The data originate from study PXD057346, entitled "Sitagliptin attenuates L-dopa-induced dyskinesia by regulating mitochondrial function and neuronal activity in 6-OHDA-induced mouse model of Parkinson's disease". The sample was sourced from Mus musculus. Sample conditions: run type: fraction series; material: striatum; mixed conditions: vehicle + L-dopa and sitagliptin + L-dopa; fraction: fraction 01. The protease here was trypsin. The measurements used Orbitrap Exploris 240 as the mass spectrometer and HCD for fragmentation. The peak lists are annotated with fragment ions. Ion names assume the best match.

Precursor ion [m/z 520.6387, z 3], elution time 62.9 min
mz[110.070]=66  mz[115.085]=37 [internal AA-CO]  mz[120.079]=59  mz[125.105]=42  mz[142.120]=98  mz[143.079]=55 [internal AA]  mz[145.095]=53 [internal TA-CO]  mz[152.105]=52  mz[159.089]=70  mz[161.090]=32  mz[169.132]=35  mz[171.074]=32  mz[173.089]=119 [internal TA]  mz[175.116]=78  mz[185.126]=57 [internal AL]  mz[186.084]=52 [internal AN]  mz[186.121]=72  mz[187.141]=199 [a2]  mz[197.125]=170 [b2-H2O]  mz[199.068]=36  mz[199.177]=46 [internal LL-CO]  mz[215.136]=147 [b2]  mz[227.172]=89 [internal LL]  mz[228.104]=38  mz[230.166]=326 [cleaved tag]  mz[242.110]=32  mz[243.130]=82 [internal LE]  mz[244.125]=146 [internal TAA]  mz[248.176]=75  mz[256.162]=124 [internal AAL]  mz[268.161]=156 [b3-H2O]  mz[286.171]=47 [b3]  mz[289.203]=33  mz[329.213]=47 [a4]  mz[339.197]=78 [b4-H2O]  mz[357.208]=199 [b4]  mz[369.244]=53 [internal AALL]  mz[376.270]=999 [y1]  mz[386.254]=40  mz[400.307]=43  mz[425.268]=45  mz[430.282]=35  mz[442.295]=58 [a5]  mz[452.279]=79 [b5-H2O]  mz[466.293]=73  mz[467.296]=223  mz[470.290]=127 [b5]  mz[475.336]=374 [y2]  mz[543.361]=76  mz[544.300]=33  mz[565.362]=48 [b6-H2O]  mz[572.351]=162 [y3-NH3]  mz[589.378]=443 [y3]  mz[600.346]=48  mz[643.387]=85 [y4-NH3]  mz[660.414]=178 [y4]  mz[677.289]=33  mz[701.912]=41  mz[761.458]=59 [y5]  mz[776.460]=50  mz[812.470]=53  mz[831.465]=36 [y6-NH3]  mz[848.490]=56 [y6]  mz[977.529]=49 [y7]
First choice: LTAALLESTANVK[+229.1629]
Chance of being right: 0.99
Modifications: a TMT 6/10/11-plex tag on K13
Chemical formula: C66[13C]4H123N16[15N]O22
Calculated mass: 1558.9133 Da
Precursor error: -12.2 ppm
Bonds covered: 11 of 12
Source protein: Homer protein homolog 1 (Homer1, Q9Z2Y3)
Protein's organism: Mus musculus
Precursor neutral mass: 1558.894 Da
Order taken from the database: L1-T2